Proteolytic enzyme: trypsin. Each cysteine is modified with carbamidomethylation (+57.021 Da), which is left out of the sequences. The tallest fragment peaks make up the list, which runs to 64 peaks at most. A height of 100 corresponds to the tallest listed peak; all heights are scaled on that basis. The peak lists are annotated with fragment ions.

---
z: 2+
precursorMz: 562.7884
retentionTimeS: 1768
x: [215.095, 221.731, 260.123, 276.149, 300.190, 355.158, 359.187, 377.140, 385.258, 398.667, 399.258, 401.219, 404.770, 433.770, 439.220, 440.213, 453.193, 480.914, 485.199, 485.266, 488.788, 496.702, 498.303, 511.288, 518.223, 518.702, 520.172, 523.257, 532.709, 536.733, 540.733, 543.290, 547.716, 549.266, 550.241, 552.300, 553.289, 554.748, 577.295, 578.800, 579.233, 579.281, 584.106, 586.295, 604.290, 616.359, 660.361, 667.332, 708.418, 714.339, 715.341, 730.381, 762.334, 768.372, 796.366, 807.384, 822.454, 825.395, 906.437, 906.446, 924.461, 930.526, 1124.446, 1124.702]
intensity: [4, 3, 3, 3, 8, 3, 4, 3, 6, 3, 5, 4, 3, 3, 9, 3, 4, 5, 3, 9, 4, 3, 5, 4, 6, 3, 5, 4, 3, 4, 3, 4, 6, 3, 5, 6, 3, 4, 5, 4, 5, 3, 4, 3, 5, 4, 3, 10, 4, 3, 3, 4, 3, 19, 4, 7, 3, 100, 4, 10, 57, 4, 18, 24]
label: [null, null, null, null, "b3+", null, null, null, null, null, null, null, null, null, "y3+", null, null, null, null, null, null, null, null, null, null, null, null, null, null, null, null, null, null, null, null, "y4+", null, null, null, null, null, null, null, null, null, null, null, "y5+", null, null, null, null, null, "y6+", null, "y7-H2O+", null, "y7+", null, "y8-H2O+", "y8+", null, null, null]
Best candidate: SLVGTDIYEK
Confidence: 99%
Competing matches: nothing close
Modifications: none | Theoretical neutral mass: 1123.5761 Da | Precursor error: -12.3 ppm | Share of listed intensity explained: 47% | Precursor neutral mass: 1123.562 Da